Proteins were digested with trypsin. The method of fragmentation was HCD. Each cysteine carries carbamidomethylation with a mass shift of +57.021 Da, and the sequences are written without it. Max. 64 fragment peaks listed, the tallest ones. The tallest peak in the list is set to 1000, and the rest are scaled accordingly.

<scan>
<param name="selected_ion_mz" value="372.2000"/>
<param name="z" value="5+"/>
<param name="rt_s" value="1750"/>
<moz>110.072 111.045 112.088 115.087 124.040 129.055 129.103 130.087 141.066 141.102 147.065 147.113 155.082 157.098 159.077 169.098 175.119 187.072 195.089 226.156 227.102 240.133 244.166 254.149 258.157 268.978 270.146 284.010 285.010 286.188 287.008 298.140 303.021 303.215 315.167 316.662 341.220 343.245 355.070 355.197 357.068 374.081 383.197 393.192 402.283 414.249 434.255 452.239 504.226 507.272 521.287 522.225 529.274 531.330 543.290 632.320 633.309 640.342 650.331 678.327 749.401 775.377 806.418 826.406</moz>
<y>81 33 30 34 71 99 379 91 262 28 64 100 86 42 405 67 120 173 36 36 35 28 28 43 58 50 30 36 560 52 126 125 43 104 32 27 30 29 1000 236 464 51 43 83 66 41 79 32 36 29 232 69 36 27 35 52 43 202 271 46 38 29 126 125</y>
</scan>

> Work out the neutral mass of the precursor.
Applying (m/z − 1.00728) × 5 yields 1855.964 Da.

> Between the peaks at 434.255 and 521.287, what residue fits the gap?
Here the gap is 87.032, a match for serine (S) with its residue mass of 87.032.

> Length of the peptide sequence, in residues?
Number of residues: 16.

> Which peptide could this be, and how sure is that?
KGEPEREKPGVESMRK
Reliability: very strong, 99%

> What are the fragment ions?
112.088 R-NH3 immonium, 129.103 y(1)-H2O, 130.087 y(1)-NH3, 147.113 y(1), 169.098 b(2)-NH3, 254.149 int(PGV), 286.188 y(2)-NH3, 298.140 b(3)-NH3, 303.215 y(2), 315.167 b(3), 316.662 y(5)-H2O 2+, 355.197 int(EKP), 414.249 int(REK), 434.255 y(3), 452.239 y(8) 2+, 504.226 int(ESMR), 521.287 y(4), 543.290 int(EREK), 632.320 y(5)-H2O, 633.309 y(5)-NH3, 640.342 int(PEREK), 650.331 y(5), 749.401 y(6), 806.418 y(7), 826.406 b(7)

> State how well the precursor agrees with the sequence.
Error in ppm: +3.3 (calculated m/z 372.1988).

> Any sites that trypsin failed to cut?
3 missed: after K1, R6 and R15.

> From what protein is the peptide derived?
Nck-associated protein 1 (NCKAP1, Q9Y2A7), residues 652 to 667.

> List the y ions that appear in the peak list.
y1, y2, y3, y4, y5, y6, y7 and y8.